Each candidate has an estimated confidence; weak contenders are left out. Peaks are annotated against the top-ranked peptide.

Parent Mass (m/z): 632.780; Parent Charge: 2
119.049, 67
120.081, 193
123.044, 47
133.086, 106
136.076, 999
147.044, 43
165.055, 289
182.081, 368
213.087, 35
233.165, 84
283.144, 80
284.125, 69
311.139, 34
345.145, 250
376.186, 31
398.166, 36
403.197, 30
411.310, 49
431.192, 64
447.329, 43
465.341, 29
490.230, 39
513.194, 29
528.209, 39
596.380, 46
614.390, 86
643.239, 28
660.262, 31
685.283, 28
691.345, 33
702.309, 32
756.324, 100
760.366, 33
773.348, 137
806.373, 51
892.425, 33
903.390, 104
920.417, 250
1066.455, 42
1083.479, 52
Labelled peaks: 182.081 is y1, 345.145 is y2, 376.186 is b3, 490.230 is b4, 702.309 is b6, 773.348 is b7, 920.417 is b8, 1083.479 is b9, 660.262 is y5-H2O, 685.283 is b6-NH3, 756.324 is b7-NH3, 903.390 is b8-NH3, 1066.455 is b9-NH3, 233.165 is a2, 892.425 is a8, 213.087 is int PD, 283.144 is int FY-CO, 284.125 is int PDA, 311.139 is int FY, 398.166 is int NPDA, 431.192 is int PDAF, 120.081 is imm. F, 136.076 is imm. Y
Interpretation: FLDNPDAFYY, near certain, 99%
PTMs: none | Molecular formula: C62H77N11O18 | Calculated monoisotopic mass: 1263.5448 Da | Intensity explained: 75% | From protein: Pleckstrin (PLEK, P08567) | Position in protein: 209-218 | Species: Homo sapiens | Precursor neutral mass: 1263.545 Da | Order not shown by the fragments: F1-D3, P5-D6

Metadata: Taxon: Homo sapiens. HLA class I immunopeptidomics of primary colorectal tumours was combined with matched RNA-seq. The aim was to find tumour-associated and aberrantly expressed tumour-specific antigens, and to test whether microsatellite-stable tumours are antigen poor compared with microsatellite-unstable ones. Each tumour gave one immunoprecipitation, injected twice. Experimental condition: material: primary tumor tissue (colon); clinical group: colorectal adenocarcinoma; extract: HLA class I peptides (W6/32 immunoprecipitation). Data were acquired on peptides that had not been treated with a protease. Instrument for these spectra: Orbitrap Ascend.